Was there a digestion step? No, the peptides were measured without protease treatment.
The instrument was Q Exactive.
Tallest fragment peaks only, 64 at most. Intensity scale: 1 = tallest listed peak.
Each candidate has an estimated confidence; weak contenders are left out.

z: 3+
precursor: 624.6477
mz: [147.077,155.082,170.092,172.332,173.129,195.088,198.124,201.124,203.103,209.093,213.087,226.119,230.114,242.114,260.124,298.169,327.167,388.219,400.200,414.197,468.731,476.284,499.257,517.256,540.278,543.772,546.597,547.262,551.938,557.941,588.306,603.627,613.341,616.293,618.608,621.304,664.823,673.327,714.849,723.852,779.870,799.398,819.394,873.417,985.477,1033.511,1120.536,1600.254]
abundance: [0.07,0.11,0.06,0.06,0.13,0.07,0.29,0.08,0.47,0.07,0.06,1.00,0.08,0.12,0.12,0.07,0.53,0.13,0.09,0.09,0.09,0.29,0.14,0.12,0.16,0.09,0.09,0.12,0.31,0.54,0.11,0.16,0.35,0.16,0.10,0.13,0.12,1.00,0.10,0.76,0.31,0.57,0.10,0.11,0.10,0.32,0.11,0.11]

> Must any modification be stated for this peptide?
No reportable modification.

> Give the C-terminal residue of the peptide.
S = serine.

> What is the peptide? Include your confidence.
LSPQTPQSPHPNAEKGPS (0.99)

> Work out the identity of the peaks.
155.082 GP internal, 173.129 a2+, 198.124 PQ-CO internal, 201.124 b2+, 203.103 y2+, 226.119 PQ internal, 230.114 QT internal, 242.114 y3-H2O+, 260.124 y3+, 327.167 PQT internal, 388.219 y4+, 400.200 y8++, 414.197 SPQT internal, 468.731 y9++, 499.257 y5-H2O+, 517.256 y5+, 540.278 PNAEK internal, 547.262 PQSPH internal, 557.941 y16+++, 588.306 y6+, 616.293 y12-NH3++, 664.823 y13-NH3++, 673.327 y13++, 714.849 y14-H2O++, 723.852 y14++, 799.398 y8+, 1033.511 y10+, 1120.536 y11+